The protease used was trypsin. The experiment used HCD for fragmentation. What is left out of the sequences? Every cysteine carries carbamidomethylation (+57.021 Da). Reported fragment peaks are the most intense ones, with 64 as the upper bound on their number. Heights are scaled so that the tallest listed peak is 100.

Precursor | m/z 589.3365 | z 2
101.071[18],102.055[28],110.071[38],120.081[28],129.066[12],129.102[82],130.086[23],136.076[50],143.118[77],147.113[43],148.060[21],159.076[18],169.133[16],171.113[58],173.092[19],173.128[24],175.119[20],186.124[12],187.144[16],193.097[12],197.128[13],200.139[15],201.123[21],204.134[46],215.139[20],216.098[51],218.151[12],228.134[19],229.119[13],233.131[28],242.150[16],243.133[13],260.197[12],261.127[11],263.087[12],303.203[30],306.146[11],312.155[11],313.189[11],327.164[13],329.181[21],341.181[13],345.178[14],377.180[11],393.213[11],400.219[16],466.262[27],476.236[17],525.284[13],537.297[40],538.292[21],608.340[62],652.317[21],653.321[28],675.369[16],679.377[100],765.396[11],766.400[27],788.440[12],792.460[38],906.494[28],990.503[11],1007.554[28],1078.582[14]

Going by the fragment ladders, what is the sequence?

Precursor at m/z 589.3365 and 2+, hence neutral mass 1176.658 Da.

y ladder from the C-terminus, baseline water + proton = 19.018:
y1 147.113: +128.095 = K
y2 204.134: +57.021 = G
y3 303.203: +99.069 = V
y4 466.262: +163.059 = Y
y5 537.297: +71.035 = A
y6 608.340: +71.043 = A
y7 679.377: +71.037 = A
y8 792.460: +113.083 = L/I
y9 906.494: +114.034 = N
y10 1007.554: +101.060 = T
y11 1078.582: +71.028 = A
From the last y ion up to MH+: 99.08 = V

Match: VATNLAAAYVGK, calculated mass 1176.650 Da. The ladders do not distinguish L from I.

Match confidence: 99%
Matched peaks:
129.102: y1-H2O
130.086: y1-NH3
136.076: Imm-Y
143.118: a2
147.113: y1
171.113: b2
173.092: int AT
186.124: y2-H2O
200.139: int NL-CO
204.134: y2
216.098: int TN
228.134: int NL
303.203: y3
306.146: int AAY
329.181: int TNL
377.180: int AAAY
400.219: int ATNL
466.262: y4
537.297: y5
608.340: y6
679.377: y7
792.460: y8
906.494: y9
1007.554: y10
1078.582: y11